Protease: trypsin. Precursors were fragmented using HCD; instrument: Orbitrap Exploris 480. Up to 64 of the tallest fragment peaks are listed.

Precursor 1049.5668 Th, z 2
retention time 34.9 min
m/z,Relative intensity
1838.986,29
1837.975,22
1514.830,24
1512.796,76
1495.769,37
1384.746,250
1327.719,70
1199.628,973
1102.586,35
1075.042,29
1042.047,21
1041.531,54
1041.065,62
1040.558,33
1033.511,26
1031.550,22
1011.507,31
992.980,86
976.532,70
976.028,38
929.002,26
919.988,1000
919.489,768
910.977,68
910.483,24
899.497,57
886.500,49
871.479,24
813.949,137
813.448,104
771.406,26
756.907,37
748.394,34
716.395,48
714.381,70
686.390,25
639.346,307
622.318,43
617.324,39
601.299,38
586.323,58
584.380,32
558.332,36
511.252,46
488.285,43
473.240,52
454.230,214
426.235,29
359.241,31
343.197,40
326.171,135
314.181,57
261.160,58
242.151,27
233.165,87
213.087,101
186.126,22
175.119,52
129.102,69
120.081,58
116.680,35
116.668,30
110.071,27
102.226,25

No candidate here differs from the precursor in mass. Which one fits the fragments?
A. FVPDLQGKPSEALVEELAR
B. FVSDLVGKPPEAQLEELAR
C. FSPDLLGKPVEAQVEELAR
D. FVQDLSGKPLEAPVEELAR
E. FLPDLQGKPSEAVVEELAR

Answer: E (FLPDLQGKPSEAVVEELAR).

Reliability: very strong
Peaks accounted for:
919.988	y17++ isotope
1199.628	y11+
919.489	y17++
639.346	internal PDLQGK
1384.746	y13+
454.230	internal PDLQ
813.949	y15++ isotope
326.171	internal LPD
813.448	y15++
213.087	internal PD
233.165	a2+
1512.796	y14+
976.532	y18++ isotope
1327.719	y12+
714.381	b6+
910.977	y17-NH3++
1041.065	p-H2O++ isotope
586.323	b5+
261.160	b2+
120.081	immonium F
899.497	b8+
314.181	internal QGK
175.119	y1+
473.240	b4+
886.500	y8+
716.395	y6+
511.252	internal PDLQG
488.285	y4+
617.324	y5+
976.028	y18++
756.907	y14++
1495.769	y14-NH3+
558.332	a5+
1102.586	y10+
748.394	y14-NH3++
1040.558	p-H2O++
359.241	y3+
1838.986	y17+ isotope
242.151	internal LQ
771.406	b7+
686.390	a6+
910.483	y17-H2O++
1837.975	y17+